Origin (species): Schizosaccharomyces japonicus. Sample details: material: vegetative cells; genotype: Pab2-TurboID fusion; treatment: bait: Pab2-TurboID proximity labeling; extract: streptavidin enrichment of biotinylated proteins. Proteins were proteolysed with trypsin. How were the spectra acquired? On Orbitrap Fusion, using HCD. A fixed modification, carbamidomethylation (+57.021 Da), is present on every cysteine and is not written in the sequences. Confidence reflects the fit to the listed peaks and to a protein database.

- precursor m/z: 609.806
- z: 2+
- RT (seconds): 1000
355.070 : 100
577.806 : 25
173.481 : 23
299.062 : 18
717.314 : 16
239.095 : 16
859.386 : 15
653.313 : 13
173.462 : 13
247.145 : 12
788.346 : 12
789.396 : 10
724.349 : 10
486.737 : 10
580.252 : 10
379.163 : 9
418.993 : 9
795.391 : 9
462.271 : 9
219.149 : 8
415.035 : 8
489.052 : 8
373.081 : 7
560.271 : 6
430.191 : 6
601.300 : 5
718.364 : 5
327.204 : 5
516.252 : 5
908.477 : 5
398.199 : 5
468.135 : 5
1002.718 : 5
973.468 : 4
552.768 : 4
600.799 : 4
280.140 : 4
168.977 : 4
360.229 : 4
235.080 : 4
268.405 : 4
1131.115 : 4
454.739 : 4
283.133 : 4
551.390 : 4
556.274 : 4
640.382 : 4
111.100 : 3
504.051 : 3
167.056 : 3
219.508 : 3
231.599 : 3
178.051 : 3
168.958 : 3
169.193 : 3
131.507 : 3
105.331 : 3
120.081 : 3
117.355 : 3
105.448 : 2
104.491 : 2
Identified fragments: y(5) 580.252, y(6) +H 717.314, y(7) +A 788.346, y(8) +A 859.386, y(8)^2+ 430.191, y(9)^2+ +I 486.737, y(10)^2+ +F 560.271, b(2) +VF 247.145, b(3) +I 360.229, y(5)-64 516.252, y(6)-64 653.313, y(7)-64 724.349, y(8)-64 795.391, y(8)-64^2+ 398.199, y(9)-64 908.477, y(9)-64^2+ 454.739, a(2) 219.149, prec-64^2+ 577.806, prec-18^2+ 600.799, prec-17^2+ 601.300, internal AAH 280.140, Imm-F 120.081
Candidate: VFIAAHGNSM(ox)R
Reliability: confident
Alternative assignments: none
PTMs: oxidation on M10; Molecular formula: C52H83N17O15S; Calculated monoisotopic mass: 1217.5975 Da; Bonds covered: 6 of 10; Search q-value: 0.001; Source protein: Phosphoglycerate mutase (gpm1, B6JZG9); Residues: 161-171; Order not shown by the fragments: G7-R11